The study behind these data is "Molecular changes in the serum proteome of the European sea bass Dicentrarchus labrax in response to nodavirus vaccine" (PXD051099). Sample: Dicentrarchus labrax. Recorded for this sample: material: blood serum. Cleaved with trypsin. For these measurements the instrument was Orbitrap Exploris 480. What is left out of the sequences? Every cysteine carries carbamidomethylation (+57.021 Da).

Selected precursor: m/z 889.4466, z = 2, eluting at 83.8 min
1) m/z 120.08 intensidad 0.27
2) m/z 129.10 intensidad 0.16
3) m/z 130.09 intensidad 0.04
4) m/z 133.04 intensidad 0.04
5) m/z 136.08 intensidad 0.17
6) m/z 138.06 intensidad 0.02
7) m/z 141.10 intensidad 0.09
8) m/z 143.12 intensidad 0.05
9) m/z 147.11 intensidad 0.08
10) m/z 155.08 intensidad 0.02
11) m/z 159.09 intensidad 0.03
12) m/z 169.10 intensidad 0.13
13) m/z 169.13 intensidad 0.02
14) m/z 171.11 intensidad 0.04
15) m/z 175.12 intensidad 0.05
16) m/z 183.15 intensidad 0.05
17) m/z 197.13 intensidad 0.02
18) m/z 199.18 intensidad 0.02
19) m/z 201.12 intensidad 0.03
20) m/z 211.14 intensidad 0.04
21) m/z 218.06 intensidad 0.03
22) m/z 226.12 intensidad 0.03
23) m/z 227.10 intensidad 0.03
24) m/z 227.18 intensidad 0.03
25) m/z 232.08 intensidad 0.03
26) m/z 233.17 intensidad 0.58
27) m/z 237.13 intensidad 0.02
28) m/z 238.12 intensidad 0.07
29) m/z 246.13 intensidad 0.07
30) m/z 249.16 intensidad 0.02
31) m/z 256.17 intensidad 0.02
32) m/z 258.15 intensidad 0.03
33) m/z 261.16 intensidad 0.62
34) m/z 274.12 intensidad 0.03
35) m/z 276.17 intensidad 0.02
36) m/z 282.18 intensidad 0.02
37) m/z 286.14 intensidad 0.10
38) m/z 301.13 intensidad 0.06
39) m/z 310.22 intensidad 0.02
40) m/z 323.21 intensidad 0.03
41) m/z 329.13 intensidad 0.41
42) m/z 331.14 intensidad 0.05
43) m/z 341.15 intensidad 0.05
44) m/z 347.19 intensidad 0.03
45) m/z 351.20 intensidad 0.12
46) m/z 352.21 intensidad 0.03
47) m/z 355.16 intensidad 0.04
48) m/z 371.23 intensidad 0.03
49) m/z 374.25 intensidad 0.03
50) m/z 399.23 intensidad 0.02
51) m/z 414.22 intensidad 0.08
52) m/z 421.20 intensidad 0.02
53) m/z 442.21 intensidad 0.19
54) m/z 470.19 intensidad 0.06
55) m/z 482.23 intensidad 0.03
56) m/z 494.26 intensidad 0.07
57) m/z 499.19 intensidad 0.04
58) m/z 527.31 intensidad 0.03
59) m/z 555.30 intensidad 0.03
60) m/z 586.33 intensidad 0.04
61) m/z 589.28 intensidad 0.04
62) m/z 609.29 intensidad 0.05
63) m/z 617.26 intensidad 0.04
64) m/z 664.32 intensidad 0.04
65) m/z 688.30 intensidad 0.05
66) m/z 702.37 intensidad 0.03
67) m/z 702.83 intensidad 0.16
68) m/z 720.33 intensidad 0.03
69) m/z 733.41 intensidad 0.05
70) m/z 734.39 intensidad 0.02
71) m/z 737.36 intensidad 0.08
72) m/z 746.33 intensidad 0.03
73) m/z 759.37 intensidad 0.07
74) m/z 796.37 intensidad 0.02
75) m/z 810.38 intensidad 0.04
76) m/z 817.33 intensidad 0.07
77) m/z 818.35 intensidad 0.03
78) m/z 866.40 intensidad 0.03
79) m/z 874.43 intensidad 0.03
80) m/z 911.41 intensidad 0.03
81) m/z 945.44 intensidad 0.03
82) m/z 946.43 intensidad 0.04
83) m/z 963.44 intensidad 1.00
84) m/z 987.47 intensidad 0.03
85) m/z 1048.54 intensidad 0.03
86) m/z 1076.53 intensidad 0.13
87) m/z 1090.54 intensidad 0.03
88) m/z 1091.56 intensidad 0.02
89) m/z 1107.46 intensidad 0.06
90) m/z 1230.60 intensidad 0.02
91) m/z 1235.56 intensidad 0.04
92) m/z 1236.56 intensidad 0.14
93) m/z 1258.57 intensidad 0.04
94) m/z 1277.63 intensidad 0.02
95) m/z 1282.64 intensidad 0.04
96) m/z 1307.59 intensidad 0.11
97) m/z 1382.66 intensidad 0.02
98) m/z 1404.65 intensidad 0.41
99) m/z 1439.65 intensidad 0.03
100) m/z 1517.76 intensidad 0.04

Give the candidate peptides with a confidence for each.
FILPACIPEQDFAEK [0.99]

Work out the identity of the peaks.
147.11 = y1 | 347.19 = y3 | 494.26 = y4 | 609.29 = y5 | 737.36 = y6 | 963.44 = y8 | 482.23 = y8++ | 1076.53 = y9 | 1236.56 = y10 | 1307.59 = y11 | 1404.65 = y12 | 702.83 = y12++ | 759.37 = y13++ | 261.16 = b2 | 374.25 = b3 | 702.37 = b6 | 129.10 = y1-H2O | 130.09 = y1-NH3 | 258.15 = y2-H2O | 720.33 = y6-NH3 | 945.44 = y8-H2O | 233.17 = a2 | 141.10 = internal PA-CO | 169.10 = internal PA | 183.15 = internal LP-CO | 199.18 = internal IL-CO | 211.14 = internal LP | 227.10 = internal PE | 227.18 = internal IL | 232.08 = internal AC | 246.13 = internal CI-CO | 274.12 = internal CI | 282.18 = internal LPA | 329.13 = internal PAC | 355.16 = internal PEQ | 442.21 = internal LPAC | 470.19 = internal PEQD | 617.26 = internal PEQDF | 688.30 = internal PEQDFA | 120.08 = Imm-F | 133.04 = Imm-C(cam)